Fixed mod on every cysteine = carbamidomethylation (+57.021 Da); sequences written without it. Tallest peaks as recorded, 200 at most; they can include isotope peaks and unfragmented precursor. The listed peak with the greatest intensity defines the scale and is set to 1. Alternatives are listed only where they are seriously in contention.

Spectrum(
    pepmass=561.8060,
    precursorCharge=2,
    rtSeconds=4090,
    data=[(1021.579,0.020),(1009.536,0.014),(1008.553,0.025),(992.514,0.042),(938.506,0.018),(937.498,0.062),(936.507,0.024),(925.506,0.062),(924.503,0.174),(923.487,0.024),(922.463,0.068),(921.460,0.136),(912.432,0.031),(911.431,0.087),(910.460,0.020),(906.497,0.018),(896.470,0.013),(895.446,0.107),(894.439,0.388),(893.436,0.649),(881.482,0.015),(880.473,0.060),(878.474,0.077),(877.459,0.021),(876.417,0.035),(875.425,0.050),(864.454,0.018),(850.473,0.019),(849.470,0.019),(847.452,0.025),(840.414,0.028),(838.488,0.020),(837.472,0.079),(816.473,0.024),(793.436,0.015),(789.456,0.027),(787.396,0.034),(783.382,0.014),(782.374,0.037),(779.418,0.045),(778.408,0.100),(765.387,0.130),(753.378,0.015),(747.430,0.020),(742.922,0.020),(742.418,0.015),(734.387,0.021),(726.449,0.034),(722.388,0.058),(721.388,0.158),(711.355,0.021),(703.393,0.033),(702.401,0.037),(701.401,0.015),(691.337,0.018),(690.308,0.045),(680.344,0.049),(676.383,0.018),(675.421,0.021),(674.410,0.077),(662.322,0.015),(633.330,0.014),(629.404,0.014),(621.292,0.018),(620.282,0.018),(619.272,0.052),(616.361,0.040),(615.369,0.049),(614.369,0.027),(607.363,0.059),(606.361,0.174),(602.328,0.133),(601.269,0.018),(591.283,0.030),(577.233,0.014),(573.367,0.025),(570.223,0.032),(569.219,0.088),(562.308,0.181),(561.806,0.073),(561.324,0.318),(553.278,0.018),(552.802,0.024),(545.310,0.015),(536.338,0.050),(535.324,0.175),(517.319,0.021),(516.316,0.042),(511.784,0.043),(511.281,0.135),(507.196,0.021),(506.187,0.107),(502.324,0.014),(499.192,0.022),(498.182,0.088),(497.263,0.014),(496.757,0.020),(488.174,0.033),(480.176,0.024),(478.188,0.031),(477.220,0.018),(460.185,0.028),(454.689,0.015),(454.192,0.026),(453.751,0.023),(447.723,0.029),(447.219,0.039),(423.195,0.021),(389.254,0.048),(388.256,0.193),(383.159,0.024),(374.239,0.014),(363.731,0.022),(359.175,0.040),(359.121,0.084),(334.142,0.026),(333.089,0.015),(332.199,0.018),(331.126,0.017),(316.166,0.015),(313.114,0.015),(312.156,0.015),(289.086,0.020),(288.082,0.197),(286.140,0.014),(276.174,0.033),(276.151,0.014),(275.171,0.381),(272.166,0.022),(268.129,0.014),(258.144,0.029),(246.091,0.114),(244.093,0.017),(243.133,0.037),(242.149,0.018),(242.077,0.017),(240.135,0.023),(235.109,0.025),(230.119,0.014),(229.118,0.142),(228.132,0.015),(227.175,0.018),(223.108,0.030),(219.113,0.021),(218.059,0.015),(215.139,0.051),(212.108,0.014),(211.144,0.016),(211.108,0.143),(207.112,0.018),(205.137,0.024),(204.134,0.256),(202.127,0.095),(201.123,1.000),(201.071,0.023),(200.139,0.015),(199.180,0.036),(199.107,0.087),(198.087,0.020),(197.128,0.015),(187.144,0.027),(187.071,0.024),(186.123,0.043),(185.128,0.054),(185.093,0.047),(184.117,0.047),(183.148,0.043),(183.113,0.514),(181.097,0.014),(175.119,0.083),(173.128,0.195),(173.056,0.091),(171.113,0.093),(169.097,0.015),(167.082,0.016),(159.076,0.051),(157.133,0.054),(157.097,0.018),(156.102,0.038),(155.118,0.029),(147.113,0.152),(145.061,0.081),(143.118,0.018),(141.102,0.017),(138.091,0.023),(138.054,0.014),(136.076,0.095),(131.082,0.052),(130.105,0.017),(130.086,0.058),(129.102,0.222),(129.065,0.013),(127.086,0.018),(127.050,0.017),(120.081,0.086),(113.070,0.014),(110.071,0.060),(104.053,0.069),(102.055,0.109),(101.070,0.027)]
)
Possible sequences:
1. TPSYTAIIEK - highly likely, 90%
Formula: C51H83N11O17 | Precursor error: +0.5 ppm | Intensity explained: 14% | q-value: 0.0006 | Residues the ladder does not order: T5-A6
Labelled peaks: 102.055 imm. E, 129.102 y1-H2O, 130.086 y1-NH3, 130.105 y1-H2O isotope, 136.076 imm. Y, 147.113 y1, 171.113 a2, 181.097 b2-H2O, 199.107 b2, 258.144 a3, 268.129 b3-H2O, 286.140 b3, 453.751 y8-H2O 2+, 502.324 y4, 511.281 y9 2+, 511.784 y9 2+ isotope, 552.802 precursor-H2O 2+, 561.806 precursor 2+, 621.292 b6, 674.410 y6, 837.472 y7, 847.452 b8, 906.497 y8-H2O, 924.503 y8, 925.506 y8 isotope

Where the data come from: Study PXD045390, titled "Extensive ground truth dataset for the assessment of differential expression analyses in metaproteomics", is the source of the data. The proteins had been digested by trypsin. Instrument and fragmentation method: Orbitrap Exploris 480, HCD.